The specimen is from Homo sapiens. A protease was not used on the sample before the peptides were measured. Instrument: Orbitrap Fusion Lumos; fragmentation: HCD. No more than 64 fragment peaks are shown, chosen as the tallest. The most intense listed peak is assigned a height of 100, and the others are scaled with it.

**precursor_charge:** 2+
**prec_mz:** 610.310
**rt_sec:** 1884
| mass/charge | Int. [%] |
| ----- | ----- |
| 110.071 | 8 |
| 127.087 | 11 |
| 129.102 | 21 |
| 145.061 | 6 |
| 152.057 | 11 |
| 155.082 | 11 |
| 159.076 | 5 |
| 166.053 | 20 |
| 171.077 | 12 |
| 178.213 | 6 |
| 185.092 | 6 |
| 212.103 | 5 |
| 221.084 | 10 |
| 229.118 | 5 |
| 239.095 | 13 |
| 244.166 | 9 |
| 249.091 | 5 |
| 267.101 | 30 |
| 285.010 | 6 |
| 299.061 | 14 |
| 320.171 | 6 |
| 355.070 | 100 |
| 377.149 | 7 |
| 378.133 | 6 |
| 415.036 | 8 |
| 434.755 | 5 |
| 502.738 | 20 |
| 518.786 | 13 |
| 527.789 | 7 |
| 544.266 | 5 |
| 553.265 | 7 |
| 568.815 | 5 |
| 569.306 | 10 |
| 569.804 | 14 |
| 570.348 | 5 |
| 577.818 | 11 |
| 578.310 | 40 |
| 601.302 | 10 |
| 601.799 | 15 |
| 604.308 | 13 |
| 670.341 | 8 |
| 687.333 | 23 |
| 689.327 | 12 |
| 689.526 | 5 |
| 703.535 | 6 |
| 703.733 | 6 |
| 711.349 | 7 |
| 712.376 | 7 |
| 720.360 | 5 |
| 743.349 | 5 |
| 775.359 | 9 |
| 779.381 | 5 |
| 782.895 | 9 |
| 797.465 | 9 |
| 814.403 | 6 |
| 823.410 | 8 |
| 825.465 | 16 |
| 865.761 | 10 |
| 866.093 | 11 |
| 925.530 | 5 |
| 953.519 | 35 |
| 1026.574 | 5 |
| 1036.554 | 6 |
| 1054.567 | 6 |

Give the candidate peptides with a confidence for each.
YRYKTIQTM(ox) [almost certain]

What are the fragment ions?
166.053 → y1+
249.091 → y2-H2O+
267.101 → y2+
320.171 → b2+
377.149 → y3-H2O+
378.133 → y3-NH3+
518.786 → b8-H2O++
527.789 → b8++
578.310 → p-CH4SO++
601.302 → p-H2O++
601.799 → p-NH3++
712.376 → b5+
720.360 → y6-NH3+
797.465 → a6+
825.465 → b6+
925.530 → a7+
953.519 → b7+
1026.574 → a8+
1036.554 → b8-H2O+
1054.567 → b8+

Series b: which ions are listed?
b2, b5, b6, b7 and b8.

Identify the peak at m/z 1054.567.
m/z 1054.567 is b8+: the first 8 residues (YRYKTIQT), charge 1+.

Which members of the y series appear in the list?
y1 and y2.

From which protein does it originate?
Signal transducer and activator of transcription 4 (STAT4, Q14765), residues 173 to 181.